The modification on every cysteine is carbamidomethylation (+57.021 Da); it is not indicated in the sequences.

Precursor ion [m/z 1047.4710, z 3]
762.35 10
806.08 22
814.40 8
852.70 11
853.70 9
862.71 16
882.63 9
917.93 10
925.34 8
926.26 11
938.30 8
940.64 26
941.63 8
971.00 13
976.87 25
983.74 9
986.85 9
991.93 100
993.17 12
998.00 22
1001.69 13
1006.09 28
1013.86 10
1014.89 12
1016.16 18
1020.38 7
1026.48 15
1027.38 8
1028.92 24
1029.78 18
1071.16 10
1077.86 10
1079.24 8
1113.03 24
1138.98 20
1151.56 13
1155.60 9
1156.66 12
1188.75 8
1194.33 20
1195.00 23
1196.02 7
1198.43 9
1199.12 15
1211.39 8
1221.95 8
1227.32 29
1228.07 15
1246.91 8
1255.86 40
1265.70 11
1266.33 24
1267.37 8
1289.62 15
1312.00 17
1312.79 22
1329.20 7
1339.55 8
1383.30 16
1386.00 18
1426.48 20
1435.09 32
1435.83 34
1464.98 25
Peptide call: VLSAM(ox)INGNDDN(deam)GVISGNWSGDYSGGRDPR (confidence 80%)
Precursor neutral mass: 3139.391 Da
Explained peaks: 806.08 (y15^2), 862.71 (y16^2), 940.64 (y18^2), 998.00 (y19^2), 1113.03 (y21^2), 1198.43 (y23^2), 1255.86 (y24^2), 1312.00 (y25^2), 1464.98 (y28^2), 1435.09 (b28^2)

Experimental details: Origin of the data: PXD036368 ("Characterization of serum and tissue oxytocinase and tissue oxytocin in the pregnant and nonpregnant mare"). Sample species: Equus caballus. Cleaved with trypsin. Instrument = Orbitrap Fusion. Fragments were measured at unit resolution, so match them within 0.5 m/z.